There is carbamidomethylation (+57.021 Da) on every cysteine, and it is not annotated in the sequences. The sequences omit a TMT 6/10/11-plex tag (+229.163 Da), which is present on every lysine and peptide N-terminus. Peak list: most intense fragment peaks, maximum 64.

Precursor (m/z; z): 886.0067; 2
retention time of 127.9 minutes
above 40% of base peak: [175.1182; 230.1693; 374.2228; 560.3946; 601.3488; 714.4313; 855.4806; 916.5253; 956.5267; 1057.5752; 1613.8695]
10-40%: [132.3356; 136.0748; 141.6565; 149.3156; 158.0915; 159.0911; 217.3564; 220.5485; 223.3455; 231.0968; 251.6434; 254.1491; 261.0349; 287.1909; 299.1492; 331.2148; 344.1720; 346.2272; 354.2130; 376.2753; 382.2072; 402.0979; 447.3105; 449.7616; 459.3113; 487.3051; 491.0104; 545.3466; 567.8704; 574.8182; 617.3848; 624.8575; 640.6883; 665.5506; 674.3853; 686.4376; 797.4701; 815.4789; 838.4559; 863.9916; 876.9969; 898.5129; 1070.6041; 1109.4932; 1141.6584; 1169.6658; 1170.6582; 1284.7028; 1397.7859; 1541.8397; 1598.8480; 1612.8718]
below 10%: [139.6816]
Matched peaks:
- b4, 601.3488
- y7, 855.4806
- whole tag, 230.1693
- b7, 916.5253
- y9, 1057.5752
- b2, 374.2228
- b5, 714.4313
- y1, 175.1182
- y8, 956.5267
- int PGVQ, 382.2072
- b6, 815.4789
- y11, 1284.7028
- y7-17, 838.4559
- a5, 686.4376
- b7-18, 898.5129
- b3, 487.3051
- precursor-18^2, 876.9969
- b1, 287.1909
- a3, 459.3113
- int PGV, 254.1491
- b9, 1070.6041
- y12, 1397.7859
- y2-17, 344.1720
- b6-18, 797.4701
- y10, 1170.6582
- b10, 1169.6658
- imm. W, 159.0911
- a2, 346.2272
- y1-17, 158.0915
Ranked matches:
1) GSLNITTPGVQIWR, probability 99%
Calculated monoisotopic mass: 1769.9991 Da; Error: -0.1 ppm; Share of listed intensity explained: 62%; Backbone bonds with an ion: 10 of 13; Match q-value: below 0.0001; Organism: Felis catus; Stretches of unproven order: P8-G9, Q11-W13

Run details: Biological source: Felis catus. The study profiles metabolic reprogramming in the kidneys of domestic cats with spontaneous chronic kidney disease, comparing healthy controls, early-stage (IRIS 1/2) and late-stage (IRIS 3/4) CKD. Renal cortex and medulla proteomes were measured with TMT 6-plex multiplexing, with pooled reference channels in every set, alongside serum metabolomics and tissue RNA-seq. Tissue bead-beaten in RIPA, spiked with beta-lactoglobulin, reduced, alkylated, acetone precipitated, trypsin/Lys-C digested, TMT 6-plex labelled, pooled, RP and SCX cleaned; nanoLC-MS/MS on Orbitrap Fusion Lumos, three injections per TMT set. Sample details: material: kidney cortex. Proteolysis: trypsin. Data acquired on Orbitrap Fusion Lumos.